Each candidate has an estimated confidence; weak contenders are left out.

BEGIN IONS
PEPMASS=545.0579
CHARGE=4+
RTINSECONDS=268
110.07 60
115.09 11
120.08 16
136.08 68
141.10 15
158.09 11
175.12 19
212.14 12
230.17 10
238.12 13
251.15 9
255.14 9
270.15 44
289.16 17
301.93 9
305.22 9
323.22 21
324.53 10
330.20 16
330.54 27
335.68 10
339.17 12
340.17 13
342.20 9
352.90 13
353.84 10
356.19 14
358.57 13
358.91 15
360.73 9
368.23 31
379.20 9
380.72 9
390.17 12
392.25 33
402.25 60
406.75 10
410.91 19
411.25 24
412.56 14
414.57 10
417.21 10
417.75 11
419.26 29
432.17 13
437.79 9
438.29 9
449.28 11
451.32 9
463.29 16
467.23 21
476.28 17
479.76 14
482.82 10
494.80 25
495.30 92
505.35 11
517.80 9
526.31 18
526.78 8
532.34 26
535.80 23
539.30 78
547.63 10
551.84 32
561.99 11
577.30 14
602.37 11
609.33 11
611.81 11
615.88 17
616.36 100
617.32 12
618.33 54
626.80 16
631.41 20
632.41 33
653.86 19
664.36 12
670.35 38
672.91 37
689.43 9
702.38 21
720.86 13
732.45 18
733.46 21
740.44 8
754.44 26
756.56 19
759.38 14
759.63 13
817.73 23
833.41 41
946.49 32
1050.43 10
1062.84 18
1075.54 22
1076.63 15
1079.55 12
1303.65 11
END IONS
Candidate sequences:
1. (tmtpro)-K(tmtpro)HDIELYMHLNR - 0.99
PTMs: a TMTpro tag on the N-terminus and a TMTpro tag on K1; Intensity explained: 46%; Cleavages seen: 11 of 11; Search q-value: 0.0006; Protein's organism: Homo sapiens; Precursor neutral mass: 2176.202 Da
Interpreted peaks:
* 616.36 = b5(2+)
* 495.30 = b3(2+)
* 539.30 = y4
* 136.08 = immonium Y
* 110.07 = immonium H
* 402.25 = y3
* 270.15 = y4(2+)
* 833.41 = y6
* 670.35 = y5
* 672.91 = b6(2+)
* 946.49 = y7
* 551.84 = b4(2+)
* 368.23 = b4(3+)
* 330.54 = b3(3+)
* 754.44 = b7(2+)
* 411.25 = b5(3+)
* 1075.54 = y8
* 175.12 = y1
* 289.16 = y2
* 720.86 = y11(2+)
* 432.17 = internal YMH
* 158.09 = y1-17
* 1303.65 = y10
* 335.68 = y5(2+)
* 417.21 = y6(2+)
* 251.15 = internal HL
* 438.29 = b2(2+) 13C
* 437.79 = b2(2+)

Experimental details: The sample originates from Homo sapiens. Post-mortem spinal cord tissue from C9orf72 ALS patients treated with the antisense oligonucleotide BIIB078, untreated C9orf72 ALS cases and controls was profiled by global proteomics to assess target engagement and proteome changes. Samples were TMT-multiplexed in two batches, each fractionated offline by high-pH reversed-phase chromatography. Sample details: run type: fraction series; material: spinal cord tissue; extract: high-pH reversed-phase peptide fraction; fraction: 06. Digestion: trypsin. The instrument in this experiment was Orbitrap Astral; ions were fragmented by HCD.